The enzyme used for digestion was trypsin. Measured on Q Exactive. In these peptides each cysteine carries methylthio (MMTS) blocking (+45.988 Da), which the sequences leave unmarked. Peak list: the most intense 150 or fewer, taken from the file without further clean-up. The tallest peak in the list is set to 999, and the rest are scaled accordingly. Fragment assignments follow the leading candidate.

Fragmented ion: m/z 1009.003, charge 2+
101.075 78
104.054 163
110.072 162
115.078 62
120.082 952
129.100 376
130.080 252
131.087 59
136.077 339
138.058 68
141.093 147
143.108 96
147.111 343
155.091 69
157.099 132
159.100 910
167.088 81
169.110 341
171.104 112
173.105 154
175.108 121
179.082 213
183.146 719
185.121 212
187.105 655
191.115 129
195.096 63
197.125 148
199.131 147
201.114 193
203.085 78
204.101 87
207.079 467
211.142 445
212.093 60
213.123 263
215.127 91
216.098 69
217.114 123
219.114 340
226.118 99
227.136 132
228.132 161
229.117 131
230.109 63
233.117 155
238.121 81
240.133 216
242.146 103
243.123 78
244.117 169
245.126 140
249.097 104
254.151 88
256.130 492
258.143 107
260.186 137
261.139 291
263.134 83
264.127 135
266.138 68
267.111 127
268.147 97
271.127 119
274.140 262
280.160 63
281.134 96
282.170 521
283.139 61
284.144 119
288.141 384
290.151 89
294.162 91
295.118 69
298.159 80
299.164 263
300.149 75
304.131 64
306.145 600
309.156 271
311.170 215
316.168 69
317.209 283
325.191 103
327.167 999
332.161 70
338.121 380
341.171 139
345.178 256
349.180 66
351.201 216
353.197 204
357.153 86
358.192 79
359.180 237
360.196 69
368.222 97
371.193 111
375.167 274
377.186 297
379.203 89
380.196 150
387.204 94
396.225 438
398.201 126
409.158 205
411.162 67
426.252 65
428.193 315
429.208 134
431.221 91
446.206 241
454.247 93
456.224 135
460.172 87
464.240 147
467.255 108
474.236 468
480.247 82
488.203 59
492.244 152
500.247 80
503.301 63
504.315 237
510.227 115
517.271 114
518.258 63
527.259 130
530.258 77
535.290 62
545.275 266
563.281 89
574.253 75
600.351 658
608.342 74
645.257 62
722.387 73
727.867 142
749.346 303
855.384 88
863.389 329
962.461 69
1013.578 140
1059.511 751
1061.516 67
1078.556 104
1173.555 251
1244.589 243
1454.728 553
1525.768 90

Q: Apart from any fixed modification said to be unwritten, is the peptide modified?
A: None.

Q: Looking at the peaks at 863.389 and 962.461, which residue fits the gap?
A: The residue matching the gap of 99.072 is valine (V), residue mass 99.068.

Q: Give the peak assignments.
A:
147.111  y1
503.301  y4
600.351  y5
749.346  y6
863.389  y7
962.461  y8
1059.511  y9
530.258  y9²⁺
1173.555  y10
1244.589  y11
1454.728  y13
727.867  y13²⁺
1525.768  y14
187.105  b2
274.140  b3
345.178  b4
492.244  b5
563.281  b6
256.130  b3-H2O
327.167  b4-H2O
474.236  b5-H2O
545.275  b6-H2O
535.290  a6
240.133  VSA-H2O internal
258.143  VSA internal
283.139  ANP internal
290.151  AFA internal
306.145  SAF internal
311.170  NPV internal
387.204  AFAP internal
396.225  PIAN internal
454.247  PWGL internal
120.082  Imm-F

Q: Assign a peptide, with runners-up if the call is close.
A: SVSAFAPIANPVNCPWGLK
Confidence in the match: high

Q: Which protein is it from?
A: S-formylglutathione hydrolase (KY290_020933, A0ABQ7V027), residues 171 to 189; number of other genes with the same peptide: 1.

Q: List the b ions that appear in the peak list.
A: b2, b3, b4, b5 and b6.